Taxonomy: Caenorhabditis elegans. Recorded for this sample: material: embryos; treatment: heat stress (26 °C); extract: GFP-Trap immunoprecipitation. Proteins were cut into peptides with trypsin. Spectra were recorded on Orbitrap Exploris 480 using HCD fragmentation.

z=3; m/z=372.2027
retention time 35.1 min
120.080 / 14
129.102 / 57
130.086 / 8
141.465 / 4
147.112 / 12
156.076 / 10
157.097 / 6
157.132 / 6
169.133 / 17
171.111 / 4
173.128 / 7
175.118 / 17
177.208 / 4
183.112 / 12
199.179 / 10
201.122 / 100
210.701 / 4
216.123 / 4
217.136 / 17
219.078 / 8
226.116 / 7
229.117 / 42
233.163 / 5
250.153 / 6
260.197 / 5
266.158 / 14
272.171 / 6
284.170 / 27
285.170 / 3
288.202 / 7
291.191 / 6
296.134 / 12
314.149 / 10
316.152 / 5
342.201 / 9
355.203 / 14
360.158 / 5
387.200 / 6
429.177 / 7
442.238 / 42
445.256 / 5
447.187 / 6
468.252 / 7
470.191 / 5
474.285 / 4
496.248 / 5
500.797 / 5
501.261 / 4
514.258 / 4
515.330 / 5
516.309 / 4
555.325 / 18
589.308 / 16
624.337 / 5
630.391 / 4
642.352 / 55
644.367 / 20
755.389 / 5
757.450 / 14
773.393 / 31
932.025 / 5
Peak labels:
- 147.112: y1 +K
- 284.170: y2 +H
- 355.203: y3 +A
- 442.238: y4 +S
- 555.325: y5 +I
- 642.352: y6 +S
- 773.393: y7 +M
- 387.200: y7(2+)
- 501.261: y9(2+) +DL
- 229.117: b2 +ID
- 342.201: b3 +L
- 129.102: y1-18
- 130.086: y1-17
- 266.158: y2-18
- 624.337: y6-18
- 755.389: y7-18
- 201.122: a2
- 219.078: internal MS
- 296.134: internal SAH
- 360.158: internal DLM
- 447.187: internal DLMS
Candidate sequences:
* IDLMSISAHK (0.99)
Chemical formula: C48H83N13O15S | Error: +0.9 ppm | Share of listed intensity explained: 61% | Bond coverage: 9 of 9 | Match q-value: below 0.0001 | Protein's organism: Caenorhabditis elegans | Measured neutral mass: 1113.586 Da | Residues whose order the peaks leave open: none